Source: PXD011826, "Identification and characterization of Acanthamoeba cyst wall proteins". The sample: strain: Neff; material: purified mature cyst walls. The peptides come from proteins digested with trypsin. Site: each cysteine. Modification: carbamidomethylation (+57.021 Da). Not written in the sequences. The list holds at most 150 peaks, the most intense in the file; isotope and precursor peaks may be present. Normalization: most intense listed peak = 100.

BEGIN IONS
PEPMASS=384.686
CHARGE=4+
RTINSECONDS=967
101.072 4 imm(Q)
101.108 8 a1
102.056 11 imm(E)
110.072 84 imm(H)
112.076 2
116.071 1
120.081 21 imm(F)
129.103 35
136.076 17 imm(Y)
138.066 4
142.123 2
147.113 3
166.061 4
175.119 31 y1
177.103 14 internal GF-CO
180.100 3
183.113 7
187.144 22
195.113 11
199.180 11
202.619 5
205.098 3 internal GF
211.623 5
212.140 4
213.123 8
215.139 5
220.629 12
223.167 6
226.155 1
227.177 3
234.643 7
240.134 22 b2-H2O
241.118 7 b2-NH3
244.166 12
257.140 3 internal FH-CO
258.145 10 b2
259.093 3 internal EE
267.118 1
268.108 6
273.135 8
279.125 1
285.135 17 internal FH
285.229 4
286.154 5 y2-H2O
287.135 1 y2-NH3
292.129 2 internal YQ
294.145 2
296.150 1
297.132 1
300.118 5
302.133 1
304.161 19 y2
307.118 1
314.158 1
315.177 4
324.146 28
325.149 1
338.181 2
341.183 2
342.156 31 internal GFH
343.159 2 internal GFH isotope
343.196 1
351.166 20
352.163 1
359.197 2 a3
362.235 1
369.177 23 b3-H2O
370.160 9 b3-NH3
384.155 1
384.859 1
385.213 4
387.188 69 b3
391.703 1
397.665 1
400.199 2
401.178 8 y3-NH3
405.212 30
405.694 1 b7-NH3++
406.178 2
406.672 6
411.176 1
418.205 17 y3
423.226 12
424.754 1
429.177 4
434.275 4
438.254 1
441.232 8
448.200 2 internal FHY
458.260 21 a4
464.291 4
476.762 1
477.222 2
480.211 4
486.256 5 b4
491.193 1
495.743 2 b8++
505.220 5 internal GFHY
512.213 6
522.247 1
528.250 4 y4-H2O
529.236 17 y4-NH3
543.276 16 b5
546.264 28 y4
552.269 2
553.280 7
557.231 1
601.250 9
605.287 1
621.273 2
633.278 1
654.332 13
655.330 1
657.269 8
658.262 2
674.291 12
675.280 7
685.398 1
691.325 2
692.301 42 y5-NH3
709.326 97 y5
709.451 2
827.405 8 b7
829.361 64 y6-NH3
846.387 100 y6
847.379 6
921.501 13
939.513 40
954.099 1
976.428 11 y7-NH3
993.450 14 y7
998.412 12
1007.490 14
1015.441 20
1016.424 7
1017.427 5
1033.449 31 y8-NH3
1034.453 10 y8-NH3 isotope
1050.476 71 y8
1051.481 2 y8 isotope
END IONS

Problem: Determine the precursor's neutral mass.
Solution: 1534.715 Da, which is the difference m/z − 1.00728 multiplied by 4.

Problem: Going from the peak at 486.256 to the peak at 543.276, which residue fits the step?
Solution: It works out to 57.020, which fits glycine (G) (residue mass 57.021).

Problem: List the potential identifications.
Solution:
- KEEVGFHYQNER, near certain, 99%

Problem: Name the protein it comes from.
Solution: Hsp20/alpha crystallin superfamily protein (ACA1_209250, L8GZP5), residues 317 to 328.

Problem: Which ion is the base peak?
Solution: The peak at m/z 846.387 comes from y6, that is, the last 6 residues (HYQNER), charge 1+.